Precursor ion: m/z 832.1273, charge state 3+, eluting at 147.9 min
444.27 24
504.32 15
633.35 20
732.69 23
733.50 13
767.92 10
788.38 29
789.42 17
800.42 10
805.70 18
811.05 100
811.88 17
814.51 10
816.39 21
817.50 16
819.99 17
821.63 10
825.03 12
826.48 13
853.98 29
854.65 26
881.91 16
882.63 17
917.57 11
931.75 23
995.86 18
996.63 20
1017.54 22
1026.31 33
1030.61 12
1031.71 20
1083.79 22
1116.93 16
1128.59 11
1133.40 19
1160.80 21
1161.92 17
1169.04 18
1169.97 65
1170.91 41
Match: (tmt)-VDQTDLEK(tmt)FNNVEAGK(tmt)
Match confidence: very high, 98%
Monoisotopic mass: 2493.3684 Da
Error: -3.3 ppm
Matched intensity: 34%
Backbone bonds with an ion: 10 of 15
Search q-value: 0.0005
Protein match: Hydroxymethylglutaryl-CoA synthase, mitochondrial (Hmgcs2, P22791)
Position in protein: 68-83
Observed mass: 2493.360 Da
Cleavage: one end was not made by the enzyme
Order not fixed by the main ion series: Q3-D5, L6-E7, K8-F9, G15-K16
Interpreted peaks: 504.32 y3+, 633.35 y4+, 853.98 y11++, 1026.31 y14++, 1083.79 y15++, 444.27 b2+, 788.38 b5+, 1030.61 b7+, 767.92 b9++, 825.03 b10++, 881.91 b11++, 931.75 b12++, 1031.71 b14++, 826.48 p-H2O+++, 789.42 b5+ isotope

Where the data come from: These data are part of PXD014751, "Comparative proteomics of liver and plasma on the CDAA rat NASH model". Sample organism: Rattus norvegicus. Cleavage enzyme: trypsin. Instrument: Orbitrap Fusion Lumos (fragmentation by CID). Fragment tolerance: 0.5 m/z.